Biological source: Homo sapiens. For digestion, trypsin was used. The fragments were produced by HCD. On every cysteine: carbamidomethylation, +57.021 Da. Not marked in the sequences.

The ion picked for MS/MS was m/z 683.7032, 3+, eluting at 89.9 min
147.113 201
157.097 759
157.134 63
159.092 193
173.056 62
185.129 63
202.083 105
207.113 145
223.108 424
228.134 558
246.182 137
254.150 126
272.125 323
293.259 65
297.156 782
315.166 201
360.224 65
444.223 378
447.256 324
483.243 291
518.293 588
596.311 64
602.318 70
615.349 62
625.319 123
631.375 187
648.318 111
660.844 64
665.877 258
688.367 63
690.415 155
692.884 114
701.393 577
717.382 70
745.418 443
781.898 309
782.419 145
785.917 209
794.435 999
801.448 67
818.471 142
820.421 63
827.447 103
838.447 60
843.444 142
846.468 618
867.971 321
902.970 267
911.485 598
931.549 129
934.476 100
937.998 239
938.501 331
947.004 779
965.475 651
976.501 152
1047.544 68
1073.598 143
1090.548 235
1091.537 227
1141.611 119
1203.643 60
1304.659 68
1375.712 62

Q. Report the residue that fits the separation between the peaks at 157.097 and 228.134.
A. Here the gap is 71.037, a match for alanine (A) with its residue mass of 71.037.

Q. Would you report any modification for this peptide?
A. Yes, the peptide carries carbamylation on the N-terminus.

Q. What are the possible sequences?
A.
#1 (carb)-IASFWATRNLTNLASNVK (prob. 99%)

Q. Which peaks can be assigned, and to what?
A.
794.435,y14^2
297.156,b3-H2O
947.004,y17^2
157.097,b1
846.468,y8
911.485,y16^2
518.293,y5
701.393,y13^2
228.134,b2
745.418,y7
444.223,b4-H2O
938.501,y17-NH3^2
447.256,y4
867.971,y15^2
902.970,y16-NH3^2
665.877,y12^2
937.998,y17-H2O^2
1090.548,b9
785.917,y14-NH3^2
147.113,y1
315.166,b3
159.092,Imm-W
631.375,y6
976.501,b8
1073.598,y10
246.182,y2
692.884,y13-NH3^2
648.318,b5
202.083,SN internal
602.318,b10^2
360.224,y3
157.134,LA-CO internal
185.129,LA internal
615.349,y11^2

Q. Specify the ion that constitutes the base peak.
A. You are looking at y14^2 at m/z 794.435, which corresponds to the last 14 residues (WATRNLTNLASNVK), charge 2+.